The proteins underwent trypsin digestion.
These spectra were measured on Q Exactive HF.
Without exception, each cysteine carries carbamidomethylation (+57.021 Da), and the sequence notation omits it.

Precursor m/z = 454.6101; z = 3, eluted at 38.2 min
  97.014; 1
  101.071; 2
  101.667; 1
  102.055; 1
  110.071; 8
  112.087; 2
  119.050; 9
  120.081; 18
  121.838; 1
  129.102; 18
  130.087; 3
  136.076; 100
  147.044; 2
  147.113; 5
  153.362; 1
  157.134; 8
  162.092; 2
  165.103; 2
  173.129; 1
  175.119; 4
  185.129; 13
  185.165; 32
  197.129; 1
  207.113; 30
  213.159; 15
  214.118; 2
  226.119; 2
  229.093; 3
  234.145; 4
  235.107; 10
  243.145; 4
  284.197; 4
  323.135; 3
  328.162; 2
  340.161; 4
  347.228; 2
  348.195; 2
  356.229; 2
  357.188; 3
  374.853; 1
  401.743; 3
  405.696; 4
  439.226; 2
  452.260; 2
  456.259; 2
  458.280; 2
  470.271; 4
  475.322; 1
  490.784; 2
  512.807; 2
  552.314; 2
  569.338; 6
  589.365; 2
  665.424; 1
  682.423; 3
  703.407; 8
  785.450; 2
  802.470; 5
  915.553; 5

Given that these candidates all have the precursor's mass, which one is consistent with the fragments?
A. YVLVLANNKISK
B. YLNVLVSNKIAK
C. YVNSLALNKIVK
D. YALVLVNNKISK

Chosen: D (YALVLVNNKISK).

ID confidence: confident
Peak identities: y1-H2O = 129.102, y1-NH3 = 130.087, immonium Y = 136.076, y1 = 147.113, internal AL-CO = 157.134, internal AL = 185.129, internal LV-CO = 185.165, a2 = 207.113, internal LV = 213.159, internal VN = 214.118, internal NN = 229.093, y2 = 234.145, b2 = 235.107, internal NK = 243.145, internal ALV = 284.197, internal VNN = 328.162, y3 = 347.228, b3 = 348.195, internal NKI = 356.229, internal NNK = 357.188, y7 2+ = 401.743, y8 2+ = 458.280, internal NNKI = 470.271, y4 = 475.322, y5 = 589.365, y6 = 703.407, y7-NH3 = 785.450, y7 = 802.470, y8 = 915.553